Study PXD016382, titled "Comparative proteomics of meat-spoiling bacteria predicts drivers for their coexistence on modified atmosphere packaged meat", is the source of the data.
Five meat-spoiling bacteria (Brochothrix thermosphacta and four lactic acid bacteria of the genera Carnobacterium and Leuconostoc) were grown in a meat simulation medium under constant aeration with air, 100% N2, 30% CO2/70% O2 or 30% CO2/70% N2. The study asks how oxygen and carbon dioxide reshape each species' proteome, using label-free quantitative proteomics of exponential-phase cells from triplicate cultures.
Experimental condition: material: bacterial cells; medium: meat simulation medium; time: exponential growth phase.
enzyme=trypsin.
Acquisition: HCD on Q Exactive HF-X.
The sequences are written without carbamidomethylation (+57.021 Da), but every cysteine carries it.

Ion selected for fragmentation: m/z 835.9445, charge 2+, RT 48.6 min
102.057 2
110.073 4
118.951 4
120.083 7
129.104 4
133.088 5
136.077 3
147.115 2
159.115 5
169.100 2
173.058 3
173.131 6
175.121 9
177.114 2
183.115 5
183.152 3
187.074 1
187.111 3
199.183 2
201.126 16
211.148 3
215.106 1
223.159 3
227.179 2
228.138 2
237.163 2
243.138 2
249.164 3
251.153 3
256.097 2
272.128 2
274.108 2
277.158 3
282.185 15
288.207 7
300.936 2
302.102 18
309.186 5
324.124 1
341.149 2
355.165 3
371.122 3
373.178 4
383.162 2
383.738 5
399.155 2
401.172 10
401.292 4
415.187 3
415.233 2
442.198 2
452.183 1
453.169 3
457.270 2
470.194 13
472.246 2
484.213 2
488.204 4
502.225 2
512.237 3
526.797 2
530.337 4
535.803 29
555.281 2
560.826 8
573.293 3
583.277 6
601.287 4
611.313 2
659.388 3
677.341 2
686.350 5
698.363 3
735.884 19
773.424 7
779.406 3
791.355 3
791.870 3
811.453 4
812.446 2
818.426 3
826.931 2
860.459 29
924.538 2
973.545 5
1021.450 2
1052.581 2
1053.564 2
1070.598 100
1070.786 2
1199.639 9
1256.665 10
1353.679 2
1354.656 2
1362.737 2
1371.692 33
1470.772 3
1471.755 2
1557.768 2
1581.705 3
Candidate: ISVN[Deamidated]GEPISNEEILR
Assignment confidence: 99%
Mods: deamidation on N4 | Chemical formula: C71H119N19O27 | Monoisotopic mass: 1669.8523 Da | Precursor mass error: +13.3 ppm | Share of listed intensity explained: 72% | Bonds covered: 13 of 14 | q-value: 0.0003 | Observed mass: 1669.874 Da | Residues the ladder does not order: N10-E11
Peaks accounted for: 102.06 -> Imm-E; 159.12 -> SV-CO internal; 169.10 -> SV-H2O internal; 173.06 -> N[Deamidated]G internal; 173.13 -> a2; 175.12 -> y1; 183.12 -> b2-H2O; 183.15 -> PI-CO internal; 187.07 -> GE internal; 187.11 -> SV internal; 199.18 -> IL-CO internal; 201.13 -> b2; 211.15 -> PI internal; 215.11 -> VN[Deamidated] internal; 227.18 -> IL internal; 243.14 -> EI internal; 272.13 -> VN[Deamidated]G internal; 282.19 -> b3-H2O; 288.21 -> y2; 302.10 -> N[Deamidated]GE internal; 399.16 -> N[Deamidated]GEP internal; 401.17 -> VN[Deamidated]GE internal; 401.29 -> y3; 472.25 -> b5; 526.80 -> y9-H2O^2; 530.34 -> y4; 535.80 -> y9^2; 573.29 -> a6; 583.28 -> b6-H2O; 601.29 -> b6; 677.34 -> y12-H2O^2; 686.35 -> y12^2; 735.88 -> y13^2; 773.42 -> y6; 779.41 -> y14^2; 826.93 -> prec-H2O^2; 860.46 -> y7; 973.55 -> y8; 1052.58 -> y9-H2O; 1053.56 -> y9-NH3; 1070.60 -> y9; 1199.64 -> y10; 1256.67 -> y11; 1353.68 -> y12-H2O; 1354.66 -> y12-NH3; 1371.69 -> y12; 1470.77 -> y13